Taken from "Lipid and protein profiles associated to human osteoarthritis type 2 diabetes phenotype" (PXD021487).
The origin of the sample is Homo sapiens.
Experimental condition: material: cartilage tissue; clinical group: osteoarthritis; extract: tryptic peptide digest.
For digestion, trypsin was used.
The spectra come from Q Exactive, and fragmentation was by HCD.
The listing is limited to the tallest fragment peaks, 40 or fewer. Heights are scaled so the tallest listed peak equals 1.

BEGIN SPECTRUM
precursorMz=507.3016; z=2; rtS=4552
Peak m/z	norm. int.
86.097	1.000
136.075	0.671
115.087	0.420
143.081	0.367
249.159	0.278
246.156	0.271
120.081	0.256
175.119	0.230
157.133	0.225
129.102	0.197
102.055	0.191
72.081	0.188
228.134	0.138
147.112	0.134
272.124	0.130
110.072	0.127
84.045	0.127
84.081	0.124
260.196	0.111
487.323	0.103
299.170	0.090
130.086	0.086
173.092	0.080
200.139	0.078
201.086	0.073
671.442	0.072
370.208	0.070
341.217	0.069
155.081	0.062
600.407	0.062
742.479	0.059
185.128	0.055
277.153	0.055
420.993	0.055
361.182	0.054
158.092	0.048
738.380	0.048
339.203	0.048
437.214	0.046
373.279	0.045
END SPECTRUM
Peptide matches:
1) AAEAAINILK, probability 99%
Modifications: none
Formula: C45H80N12O14
Explained intensity: 53%
Cleavages seen: 8 of 9
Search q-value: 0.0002
Source protein: Interferon-inducible double-stranded RNA-dependent protein kinase activator A (PRKRA, O75569)
Protein positions: 91-100
Interpreted peaks: immonium E-H2O (84.045), immonium K-NH3 (84.081), immonium L/I (86.097), immonium E (102.055), a_2 (115.087), y_1-H2O (129.102), y_1-NH3 (130.086), b_2 (143.081), y_1 (147.112), y_2 (260.196), b_3 (272.124), int. AIN (299.170), int. INI (341.217), int. AAIN (370.208), y_3 (373.279), y_4 (487.323), y_5 (600.407), y_6 (671.442), y_7 (742.479)